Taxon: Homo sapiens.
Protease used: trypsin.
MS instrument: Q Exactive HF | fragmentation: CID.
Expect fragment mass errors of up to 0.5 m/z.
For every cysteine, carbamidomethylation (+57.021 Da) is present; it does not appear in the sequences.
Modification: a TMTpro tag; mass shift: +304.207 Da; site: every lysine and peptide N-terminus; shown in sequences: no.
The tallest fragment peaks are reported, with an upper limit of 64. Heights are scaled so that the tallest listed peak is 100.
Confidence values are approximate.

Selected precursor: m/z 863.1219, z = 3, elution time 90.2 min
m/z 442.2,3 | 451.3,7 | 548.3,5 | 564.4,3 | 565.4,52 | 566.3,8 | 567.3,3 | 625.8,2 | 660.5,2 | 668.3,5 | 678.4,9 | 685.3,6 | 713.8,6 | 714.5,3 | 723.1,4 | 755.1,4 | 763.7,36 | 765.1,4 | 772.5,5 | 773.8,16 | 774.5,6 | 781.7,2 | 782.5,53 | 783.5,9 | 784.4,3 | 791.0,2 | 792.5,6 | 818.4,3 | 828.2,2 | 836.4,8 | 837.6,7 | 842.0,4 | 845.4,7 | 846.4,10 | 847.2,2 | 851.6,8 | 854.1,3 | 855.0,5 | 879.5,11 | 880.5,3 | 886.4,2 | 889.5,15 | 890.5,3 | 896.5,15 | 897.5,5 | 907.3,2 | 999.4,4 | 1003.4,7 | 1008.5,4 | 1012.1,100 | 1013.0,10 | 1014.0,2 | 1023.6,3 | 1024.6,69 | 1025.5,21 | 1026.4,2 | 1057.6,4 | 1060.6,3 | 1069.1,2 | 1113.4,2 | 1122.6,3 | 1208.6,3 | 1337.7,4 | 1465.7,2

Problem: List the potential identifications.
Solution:
1) YVTDIQPSEQNESNINK: firm, 99%

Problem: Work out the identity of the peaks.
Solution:
y1: 451.3
y2-NH3: 548.3
y2: 565.4
y2 M+1: 566.3
y3-H2O: 660.5
b3: 668.3
y3: 678.4
y11-H2O++ or y11-NH3++: 773.8
y11++: 782.5
y4: 792.5
y12++: 846.4
b12++: 855.0
y5: 879.5
y5 M+1: 880.5
b13-H2O++: 889.5
b5: 896.5
b5 M+1: 897.5
y6: 1008.5
b15++: 1012.1
b6: 1024.6
b6 M+1: 1025.5
y7: 1122.6
b8: 1208.6
b9: 1337.7
b10: 1465.7

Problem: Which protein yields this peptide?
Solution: Shugoshin 2 (SGO2, Q562F6), residues 595 to 611.

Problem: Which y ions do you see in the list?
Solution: y1, y2, y3, y4, y5, y6, y7, y11 and y12.

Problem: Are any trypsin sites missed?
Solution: It has none.